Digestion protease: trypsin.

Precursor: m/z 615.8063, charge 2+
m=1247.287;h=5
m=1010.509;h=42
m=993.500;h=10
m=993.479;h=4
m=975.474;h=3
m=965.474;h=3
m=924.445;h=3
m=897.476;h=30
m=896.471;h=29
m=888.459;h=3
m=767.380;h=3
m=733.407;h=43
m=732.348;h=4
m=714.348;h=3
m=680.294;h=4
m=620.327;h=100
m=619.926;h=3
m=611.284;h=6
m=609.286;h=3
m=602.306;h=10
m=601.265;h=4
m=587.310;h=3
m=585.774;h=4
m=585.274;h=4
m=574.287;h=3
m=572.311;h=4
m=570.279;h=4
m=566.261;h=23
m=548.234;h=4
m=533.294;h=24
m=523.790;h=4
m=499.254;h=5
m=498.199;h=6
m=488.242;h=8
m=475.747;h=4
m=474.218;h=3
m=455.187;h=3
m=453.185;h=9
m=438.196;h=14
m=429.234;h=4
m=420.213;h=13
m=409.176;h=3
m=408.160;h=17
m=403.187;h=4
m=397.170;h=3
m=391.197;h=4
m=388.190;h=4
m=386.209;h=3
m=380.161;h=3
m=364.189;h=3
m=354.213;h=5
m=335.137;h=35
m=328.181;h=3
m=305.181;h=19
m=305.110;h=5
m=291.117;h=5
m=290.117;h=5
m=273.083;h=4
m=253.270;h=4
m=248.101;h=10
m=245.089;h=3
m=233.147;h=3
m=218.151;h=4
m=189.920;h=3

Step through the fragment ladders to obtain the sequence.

The uncharged mass of the precursor at m/z 615.8063 (2+) is 1229.598 Da.

With water plus a proton (19.018) as the starting point, the y ladder from the C-terminus reads:
y2 218.151: +199.133 = a mass that would fit A + K
y3 305.181: +87.030 = S
y4 420.213: +115.032 = D
y5 533.294: +113.081 = L/I
y6 620.327: +87.033 = S
y7 733.407: +113.080 = L/I
y8 896.471: +163.064 = Y
y9 1010.509: +114.038 = N
What is left from the last y ion to MH+: 220.10 = Y with the terminal +57.02

b ladder as read from the N-terminus, with a proton (1.007) as the base:
b(n) 335.137: +334.130 = an unassigned stretch
b(n) 498.199: +163.062 = Y
b(n) 611.284: +113.085 = L/I

Combined: (cam)-YNYLSLDS[gap 199.133]. These steps give only the mass of each gap. Any L could be I.

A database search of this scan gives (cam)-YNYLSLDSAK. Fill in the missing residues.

The gap of 199.133 is AK, calculated 199.132.
Whole peptide: calculated 1229.593 Da, measured 1229.598.

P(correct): 85%
Fragment annotation: y2 218.151; y3 305.181; b2 335.137; int(YLS) 364.189; int(NYL) 391.197; y4-17 403.187; y4 420.213; int(LSLD) 429.234; b3 498.199; y5 533.294; y6-18 602.306; b4 611.284; y6 620.327; b5-18 680.294; y7 733.407; y8 896.471; y8 13C 897.476; y9-17 993.479; y9 1010.509